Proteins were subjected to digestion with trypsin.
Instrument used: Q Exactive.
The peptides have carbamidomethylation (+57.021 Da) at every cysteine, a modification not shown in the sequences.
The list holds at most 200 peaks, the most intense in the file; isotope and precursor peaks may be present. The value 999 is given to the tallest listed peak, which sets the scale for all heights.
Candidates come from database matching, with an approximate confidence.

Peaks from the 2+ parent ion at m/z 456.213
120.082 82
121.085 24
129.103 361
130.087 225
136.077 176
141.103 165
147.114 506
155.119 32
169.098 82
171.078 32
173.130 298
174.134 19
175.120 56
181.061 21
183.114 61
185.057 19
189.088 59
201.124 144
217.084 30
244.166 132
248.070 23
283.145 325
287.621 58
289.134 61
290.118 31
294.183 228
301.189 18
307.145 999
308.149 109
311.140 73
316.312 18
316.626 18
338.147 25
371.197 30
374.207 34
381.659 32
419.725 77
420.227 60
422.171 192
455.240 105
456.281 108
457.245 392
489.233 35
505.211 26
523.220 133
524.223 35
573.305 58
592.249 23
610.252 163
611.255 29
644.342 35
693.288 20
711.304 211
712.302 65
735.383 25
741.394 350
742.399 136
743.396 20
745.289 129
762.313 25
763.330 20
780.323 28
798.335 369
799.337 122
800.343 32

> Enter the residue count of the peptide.
It contains 8 residues.

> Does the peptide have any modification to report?
Yes, it has deamidation on N6.

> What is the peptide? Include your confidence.
ISTSTN(+0.98)CK - 99%

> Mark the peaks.
* 129.103 = y1-18
* 130.087 = y1-17
* 147.114 = y1
* 171.078 = int. ST-18
* 173.130 = a2
* 174.134 = a2 13C
* 183.114 = b2-18
* 189.088 = int. ST
* 201.124 = b2
* 217.084 = int. TN(+0.98)
* 289.134 = y2-18
* 290.118 = y2-17
* 307.145 = y2
* 308.149 = y2 13C
* 371.197 = b4-18
* 422.171 = y3
* 505.211 = y4-18
* 523.220 = y4
* 524.223 = y4 13C
* 592.249 = y5-18
* 610.252 = y5
* 611.255 = y5 13C
* 693.288 = y6-18
* 711.304 = y6
* 712.302 = y6 13C
* 780.323 = y7-18
* 798.335 = y7
* 799.337 = y7 13C
* 800.343 = y7 13C2

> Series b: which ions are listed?
b2.